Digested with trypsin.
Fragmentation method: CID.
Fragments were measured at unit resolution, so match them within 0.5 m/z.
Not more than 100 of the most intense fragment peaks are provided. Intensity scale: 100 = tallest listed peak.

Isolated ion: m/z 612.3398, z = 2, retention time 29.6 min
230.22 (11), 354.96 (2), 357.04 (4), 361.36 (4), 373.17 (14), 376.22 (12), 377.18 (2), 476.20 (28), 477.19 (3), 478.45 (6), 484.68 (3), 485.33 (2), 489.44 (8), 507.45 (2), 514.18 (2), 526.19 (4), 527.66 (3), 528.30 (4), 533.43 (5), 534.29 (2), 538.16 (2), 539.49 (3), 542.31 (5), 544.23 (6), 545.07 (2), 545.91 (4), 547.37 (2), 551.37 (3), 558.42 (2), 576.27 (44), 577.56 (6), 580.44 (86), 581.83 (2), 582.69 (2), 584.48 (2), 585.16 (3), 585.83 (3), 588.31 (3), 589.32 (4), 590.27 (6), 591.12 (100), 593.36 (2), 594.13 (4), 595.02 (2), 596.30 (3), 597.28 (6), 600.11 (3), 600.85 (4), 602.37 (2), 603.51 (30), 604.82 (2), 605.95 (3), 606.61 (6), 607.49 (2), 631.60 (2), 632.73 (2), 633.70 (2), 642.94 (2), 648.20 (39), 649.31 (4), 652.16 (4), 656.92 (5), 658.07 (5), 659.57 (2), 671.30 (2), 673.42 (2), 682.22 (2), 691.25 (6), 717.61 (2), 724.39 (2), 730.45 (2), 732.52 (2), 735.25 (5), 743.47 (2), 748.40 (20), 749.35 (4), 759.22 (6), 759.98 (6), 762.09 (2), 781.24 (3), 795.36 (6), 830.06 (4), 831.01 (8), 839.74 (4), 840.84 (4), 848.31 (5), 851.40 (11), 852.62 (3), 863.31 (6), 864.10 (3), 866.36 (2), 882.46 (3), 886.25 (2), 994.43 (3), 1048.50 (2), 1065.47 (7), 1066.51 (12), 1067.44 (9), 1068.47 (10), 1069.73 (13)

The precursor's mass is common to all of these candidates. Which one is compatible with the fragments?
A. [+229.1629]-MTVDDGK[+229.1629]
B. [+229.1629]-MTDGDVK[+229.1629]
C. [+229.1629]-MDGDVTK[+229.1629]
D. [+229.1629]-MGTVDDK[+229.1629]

C. How many b and y ions does each candidate match? 5 for A, 8 for B, 10 for C and 5 for D.

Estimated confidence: almost certain, 98%
Annotated peaks:
* 376.22 = y1
* 377.18 = y1 13C
* 476.20 = b2
* 576.27 = y3
* 603.51 = p-H2O 2+
* 648.20 = b4
* 649.31 = b4 13C
* 748.40 = y5
* 749.35 = y5 13C
* 848.31 = b6